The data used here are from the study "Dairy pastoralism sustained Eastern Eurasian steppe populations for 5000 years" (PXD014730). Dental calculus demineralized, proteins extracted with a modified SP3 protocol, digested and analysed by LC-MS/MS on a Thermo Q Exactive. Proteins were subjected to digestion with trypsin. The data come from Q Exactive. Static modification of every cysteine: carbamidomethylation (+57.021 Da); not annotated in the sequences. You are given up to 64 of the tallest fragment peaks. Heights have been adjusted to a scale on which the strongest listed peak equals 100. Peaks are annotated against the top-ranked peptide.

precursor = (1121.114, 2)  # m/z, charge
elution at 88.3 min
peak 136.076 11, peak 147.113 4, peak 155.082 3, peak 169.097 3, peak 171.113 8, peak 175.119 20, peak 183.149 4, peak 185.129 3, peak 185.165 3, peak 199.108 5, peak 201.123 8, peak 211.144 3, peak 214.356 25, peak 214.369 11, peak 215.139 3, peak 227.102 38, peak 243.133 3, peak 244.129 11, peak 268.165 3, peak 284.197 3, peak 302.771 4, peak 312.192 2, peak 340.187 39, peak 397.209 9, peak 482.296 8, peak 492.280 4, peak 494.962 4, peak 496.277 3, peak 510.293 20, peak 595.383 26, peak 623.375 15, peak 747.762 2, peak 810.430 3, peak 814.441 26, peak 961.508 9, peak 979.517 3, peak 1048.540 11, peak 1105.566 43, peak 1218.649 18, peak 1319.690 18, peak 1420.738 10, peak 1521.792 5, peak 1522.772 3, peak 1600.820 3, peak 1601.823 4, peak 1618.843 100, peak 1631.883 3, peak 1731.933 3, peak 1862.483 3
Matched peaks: 175.119: y1 +R, 814.441: y7, 961.508: y8 +F, 1048.540: y9 +S, 1105.566: y10 +G, 1218.649: y11 +I, 1319.690: y12 +T, 1420.738: y13 +T, 1521.792: y14 +T, 1618.843: y15 +P, 1731.933: y16 +L, 979.517: y18(2+) +PE, 171.113: b2 +LG, 284.197: b3 +L, 510.293: b5 +PE, 623.375: b6 +L, 1600.820: y15-18, 1601.823: y15-17, 492.280: b5-18, 482.296: a5, 595.383: a6, 183.149: int(LP-28), 199.108: int(PT), 211.144: int(LP), 215.139: int(TI), 227.102: int(PE), 243.133: int(EL), 268.165: int(GLP), 312.192: int(LPT), 340.187: int(LPE), 397.209: int(GLPE)
Sequences that fit:
1) LGLPELPTTTIGSFPQTAEIR, 99%
PTMs: none
Theoretical neutral mass: 2240.2052 Da
Explained intensity: 82%
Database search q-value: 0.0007
Neutral mass: 2240.213 Da
Order not fixed by the main ion series: L1-G2, P4-E5, P15-I20